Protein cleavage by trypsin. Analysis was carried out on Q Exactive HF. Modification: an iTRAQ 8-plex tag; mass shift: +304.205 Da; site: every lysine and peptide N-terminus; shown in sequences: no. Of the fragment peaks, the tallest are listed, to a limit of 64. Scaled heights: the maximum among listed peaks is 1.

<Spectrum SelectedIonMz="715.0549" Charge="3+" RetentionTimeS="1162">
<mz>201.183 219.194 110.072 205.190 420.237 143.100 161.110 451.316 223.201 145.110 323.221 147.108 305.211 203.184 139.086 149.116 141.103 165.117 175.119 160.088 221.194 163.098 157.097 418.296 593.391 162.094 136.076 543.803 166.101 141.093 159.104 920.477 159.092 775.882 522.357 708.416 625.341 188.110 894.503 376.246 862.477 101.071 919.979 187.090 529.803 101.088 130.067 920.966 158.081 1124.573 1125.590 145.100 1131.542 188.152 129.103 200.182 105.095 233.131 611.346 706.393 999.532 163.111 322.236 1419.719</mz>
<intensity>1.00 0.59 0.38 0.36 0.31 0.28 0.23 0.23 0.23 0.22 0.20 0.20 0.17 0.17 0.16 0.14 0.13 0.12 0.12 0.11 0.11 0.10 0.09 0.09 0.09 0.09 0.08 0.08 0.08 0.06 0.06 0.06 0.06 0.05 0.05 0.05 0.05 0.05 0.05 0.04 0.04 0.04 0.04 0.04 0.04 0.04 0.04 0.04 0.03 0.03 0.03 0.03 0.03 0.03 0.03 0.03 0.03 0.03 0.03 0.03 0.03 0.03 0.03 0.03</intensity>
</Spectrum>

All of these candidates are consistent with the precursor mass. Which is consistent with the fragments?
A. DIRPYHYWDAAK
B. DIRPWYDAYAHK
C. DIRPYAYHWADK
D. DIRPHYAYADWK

Option A. Matched b and y ions stand at 10 for A, 3 for B, 3 for C and 4 for D.

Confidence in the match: firm
Marked peaks: 110.072 -> imm H; 136.076 -> imm Y; 159.092 -> imm W; 305.211 -> whole tag; 420.237 -> b1; 451.316 -> y1; 522.357 -> y2; 543.803 -> b6 2+; 593.391 -> y3; 625.341 -> b7 2+; 708.416 -> y4; 775.882 -> b9 2+; 862.477 -> y11 2+; 894.503 -> y5